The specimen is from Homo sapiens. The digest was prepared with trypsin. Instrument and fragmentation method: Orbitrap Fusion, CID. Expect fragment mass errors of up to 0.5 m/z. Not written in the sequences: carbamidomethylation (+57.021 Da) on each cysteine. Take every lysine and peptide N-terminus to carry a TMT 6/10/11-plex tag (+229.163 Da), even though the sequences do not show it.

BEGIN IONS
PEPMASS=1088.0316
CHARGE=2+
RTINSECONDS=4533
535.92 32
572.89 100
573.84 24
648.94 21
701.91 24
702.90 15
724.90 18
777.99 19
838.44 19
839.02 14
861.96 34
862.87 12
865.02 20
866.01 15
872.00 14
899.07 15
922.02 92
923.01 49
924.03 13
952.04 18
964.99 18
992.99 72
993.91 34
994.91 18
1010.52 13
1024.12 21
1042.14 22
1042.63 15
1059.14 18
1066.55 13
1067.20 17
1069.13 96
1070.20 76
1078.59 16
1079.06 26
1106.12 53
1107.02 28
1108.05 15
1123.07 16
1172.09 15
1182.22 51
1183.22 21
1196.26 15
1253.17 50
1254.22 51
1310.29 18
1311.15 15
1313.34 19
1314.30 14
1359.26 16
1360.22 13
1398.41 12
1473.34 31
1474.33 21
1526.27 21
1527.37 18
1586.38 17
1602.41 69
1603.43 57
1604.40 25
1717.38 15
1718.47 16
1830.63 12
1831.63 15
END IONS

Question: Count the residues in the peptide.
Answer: The peptide has 14 residues.

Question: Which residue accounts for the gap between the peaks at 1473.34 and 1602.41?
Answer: For a gap of 129.07, the match is glutamate (E), with residue mass 129.04.

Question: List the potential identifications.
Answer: DIDECMLFGSEICK, probability 99%

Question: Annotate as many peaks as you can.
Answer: b3 (572.89); y7 (1069.13); y6 (922.02); y7 isotope (1070.20); b6 (992.99); y11 (1602.41); y11 isotope (1603.43); b7 (1106.12); y8 (1182.22); b8 (1253.17); y6 isotope (923.01); b5 (861.96); b6 isotope (993.91); y2 (535.92); y10 (1473.34); b7 isotope (1107.02); b4 (701.91); b3 isotope (573.84); y10 isotope (1474.33); b11 (1526.27); y8 isotope (1183.22); y3 (648.94); y5 (865.02); y4 (777.99); y9 (1313.34); a6 (964.99); b11 isotope (1527.37); b9 (1310.29); parent-H2O++ (1078.59); y12 isotope (1718.47); b4 isotope (702.90); y12 (1717.38); b9 isotope (1311.15); y9 isotope (1314.30); b5 isotope (862.87)

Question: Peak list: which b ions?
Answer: b3, b4, b5, b6, b7, b8, b9 and b11.

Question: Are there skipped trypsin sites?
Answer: There are none.

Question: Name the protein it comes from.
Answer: Latent-transforming growth factor beta-binding protein 3 (LTBP3, Q9NS15), residues 993 to 1006.

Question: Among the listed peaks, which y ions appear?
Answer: y2, y3, y4, y5, y6, y7, y8, y9, y10, y11 and y12.